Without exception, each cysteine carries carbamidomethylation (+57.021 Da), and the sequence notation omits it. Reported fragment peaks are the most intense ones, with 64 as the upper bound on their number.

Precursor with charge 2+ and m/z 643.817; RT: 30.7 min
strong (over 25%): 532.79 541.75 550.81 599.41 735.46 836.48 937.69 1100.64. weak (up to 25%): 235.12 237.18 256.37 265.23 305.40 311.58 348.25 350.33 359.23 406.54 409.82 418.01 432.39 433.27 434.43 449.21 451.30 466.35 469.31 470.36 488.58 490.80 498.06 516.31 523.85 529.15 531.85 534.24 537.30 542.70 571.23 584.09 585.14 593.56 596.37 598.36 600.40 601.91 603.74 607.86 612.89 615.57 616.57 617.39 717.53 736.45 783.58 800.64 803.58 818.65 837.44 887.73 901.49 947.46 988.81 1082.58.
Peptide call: SVYTTTPASMTK
Match confidence: secure, 99%
Runners-up: none in contention
Mods: none
Chemical formula: C55H91N13O20S
Calculated monoisotopic mass: 1285.6224 Da
Intensity explained: 46%
Bond coverage: 6 of 11
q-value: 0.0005
Stretches of unproven order: S1-V2, T6-P7, S9-K12
Labelled peaks:
| m/z | ion |
|---|---|
| 836.48 | y8 |
| 1100.64 | y10 |
| 735.46 | y7 |
| 550.81 | y10++ |
| 937.69 | y9 |
| 1082.58 | y10-H2O |
| 451.30 | b4 |
| 350.33 | b3 |
| 466.35 | y4 |
| 409.82 | y8-H2O++ |
| 433.27 | b4-H2O |
| 449.21 | y4-NH3 |
| 359.23 | y7-H2O++ |
| 803.58 | b8-H2O |
| 717.53 | y7-H2O |
| 469.31 | y9++ |
| 537.30 | y5 |
| 736.45 | y7 M+1 |
| 837.44 | y8 M+1 |

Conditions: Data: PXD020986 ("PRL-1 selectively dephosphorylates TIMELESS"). The sample under study is from Drosophila melanogaster. Conditions of this sample: strain: S2; material: cells, immunoprecipitated gel band. The peptides come from proteins digested with trypsin. Mass spectrometer: LTQ Orbitrap Elite. Fragmentation method: CID. The fragment scans are low resolution (about ±0.5 m/z).